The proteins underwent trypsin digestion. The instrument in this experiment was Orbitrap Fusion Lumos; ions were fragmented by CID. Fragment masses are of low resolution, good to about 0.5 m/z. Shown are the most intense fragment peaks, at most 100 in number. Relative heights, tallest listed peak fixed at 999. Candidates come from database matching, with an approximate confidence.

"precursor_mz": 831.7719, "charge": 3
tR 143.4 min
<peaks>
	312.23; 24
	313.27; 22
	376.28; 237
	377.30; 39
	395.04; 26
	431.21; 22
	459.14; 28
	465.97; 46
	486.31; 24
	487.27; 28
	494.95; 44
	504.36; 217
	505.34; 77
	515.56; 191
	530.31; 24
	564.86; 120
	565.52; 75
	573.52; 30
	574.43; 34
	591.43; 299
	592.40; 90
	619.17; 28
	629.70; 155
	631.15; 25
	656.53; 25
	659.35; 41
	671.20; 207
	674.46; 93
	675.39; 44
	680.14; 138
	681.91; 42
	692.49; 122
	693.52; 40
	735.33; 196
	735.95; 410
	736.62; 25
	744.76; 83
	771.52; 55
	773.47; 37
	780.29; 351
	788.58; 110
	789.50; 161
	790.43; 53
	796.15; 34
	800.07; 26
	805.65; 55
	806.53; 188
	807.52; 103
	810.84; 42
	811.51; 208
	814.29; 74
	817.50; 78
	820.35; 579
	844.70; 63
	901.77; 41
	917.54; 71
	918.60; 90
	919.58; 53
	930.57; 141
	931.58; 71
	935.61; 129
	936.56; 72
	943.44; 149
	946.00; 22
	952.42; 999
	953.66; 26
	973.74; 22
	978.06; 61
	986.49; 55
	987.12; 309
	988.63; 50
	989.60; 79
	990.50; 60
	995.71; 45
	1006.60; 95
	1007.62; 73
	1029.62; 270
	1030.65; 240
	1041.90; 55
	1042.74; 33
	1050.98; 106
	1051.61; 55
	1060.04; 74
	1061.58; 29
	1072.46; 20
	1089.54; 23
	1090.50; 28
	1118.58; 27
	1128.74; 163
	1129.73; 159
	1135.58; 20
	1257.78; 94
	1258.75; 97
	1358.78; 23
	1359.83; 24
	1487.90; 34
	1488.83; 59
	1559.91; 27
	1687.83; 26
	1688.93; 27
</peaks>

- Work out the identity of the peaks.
  y_1 +K[TMT6plex] = 376.28, y_2 +Q = 504.36, y_3 +S = 591.43, y_4 +T = 692.49, y_5 +N = 806.53, y_6 +E = 935.61, y_7 +A = 1006.60, y_8 +E = 1135.58, y_15²⁺ = 946.00, b_5 = 817.50, b_6 +L = 930.57, b_7 +V = 1029.62, b_7²⁺ = 515.56, b_8 +V = 1128.74, b_8²⁺ = 564.86, b_9 +E = 1257.78, b_9²⁺ = 629.70, b_10 +T = 1358.78, b_10²⁺ = 680.14, b_11 +E = 1487.90, b_11²⁺ = 744.76, b_12²⁺ +A = 780.29, b_13 +E = 1687.83, b_15²⁺ +NT = 952.42, b_16²⁺ +S = 995.71, y_3-NH3 = 574.43, y_5-H2O = 788.58, y_6-H2O = 917.54, y_6-NH3 = 918.60, y_7-H2O = 988.63, y_7-NH3 = 989.60, y_8-NH3 = 1118.58, b_10-H2O²⁺ = 671.20, y_4-H2O or y_10-H2O²⁺ = 674.46, y_5-NH3 or a_5 = 789.50, y_1+i = 377.30, y_2+i = 505.34, y_3+i = 592.40, y_4+i = 693.52, y_5+i = 807.52, y_6-NH3+i = 919.58, b_6+i = 931.58, y_6+i = 936.56, y_7-NH3+i = 990.50, y_7+i = 1007.62, b_10+i = 1359.83, b_13+i = 1688.93

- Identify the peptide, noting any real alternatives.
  {"[TMT6plex]-EDETLLVVETEAENTSQK[TMT6plex]": "high, 99%"}

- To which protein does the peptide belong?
  Unconventional myosin-IXb (MYO9B, Q13459), residues 1199 to 1216.